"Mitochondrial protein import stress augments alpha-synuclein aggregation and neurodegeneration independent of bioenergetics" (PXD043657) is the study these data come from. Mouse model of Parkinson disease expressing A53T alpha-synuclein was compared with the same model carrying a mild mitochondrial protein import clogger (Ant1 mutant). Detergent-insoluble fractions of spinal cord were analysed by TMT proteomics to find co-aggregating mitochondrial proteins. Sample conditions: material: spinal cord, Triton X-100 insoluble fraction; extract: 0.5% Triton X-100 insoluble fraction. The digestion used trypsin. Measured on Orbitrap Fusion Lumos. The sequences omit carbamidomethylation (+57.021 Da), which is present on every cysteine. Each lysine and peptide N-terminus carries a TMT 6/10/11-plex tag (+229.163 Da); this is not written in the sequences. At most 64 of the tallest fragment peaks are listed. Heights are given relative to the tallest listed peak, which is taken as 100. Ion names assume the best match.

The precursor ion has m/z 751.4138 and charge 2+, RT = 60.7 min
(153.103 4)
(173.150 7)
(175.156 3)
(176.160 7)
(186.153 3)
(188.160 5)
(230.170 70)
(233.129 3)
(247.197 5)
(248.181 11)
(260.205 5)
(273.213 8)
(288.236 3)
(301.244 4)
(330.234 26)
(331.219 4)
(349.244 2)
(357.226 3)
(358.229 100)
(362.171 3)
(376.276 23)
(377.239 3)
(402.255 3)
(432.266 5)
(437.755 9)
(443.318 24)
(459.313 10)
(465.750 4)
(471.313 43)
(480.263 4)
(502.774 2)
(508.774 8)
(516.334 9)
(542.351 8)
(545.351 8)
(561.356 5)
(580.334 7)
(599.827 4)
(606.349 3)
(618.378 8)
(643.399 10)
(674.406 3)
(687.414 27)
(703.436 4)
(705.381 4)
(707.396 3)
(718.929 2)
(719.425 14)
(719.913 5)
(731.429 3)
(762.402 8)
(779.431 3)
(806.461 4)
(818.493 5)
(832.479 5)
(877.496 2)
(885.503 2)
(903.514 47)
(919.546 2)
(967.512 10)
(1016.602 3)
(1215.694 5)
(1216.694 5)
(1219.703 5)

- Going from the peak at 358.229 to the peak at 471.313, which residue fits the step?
  Observed 113.084, residue mass 113.084, matched to leucine or isoleucine (L/I).

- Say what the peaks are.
  376.276 = y1 +K; 358.229 = b1 +Q; 471.313 = b2 +I; 731.429 = b4 +PY; 832.479 = b5 +T; 459.313 = y2-CH4SO; 606.349 = y3-CH4SO; 707.396 = y4-CH4SO; 967.512 = y6-CH4SO; 330.234 = a1; 443.318 = a2; 703.436 = a4; 362.171 = internal PYT; 230.170 = cleaved tag

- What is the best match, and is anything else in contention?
    QIPYTM[+15.9949]M[+15.9949]K - 0.99

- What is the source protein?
  Solute carrier family 25 member 3 (Slc25a3, Q8VEM8), residues 222 to 229.

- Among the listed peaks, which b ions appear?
  b1, b2, b4 and b5.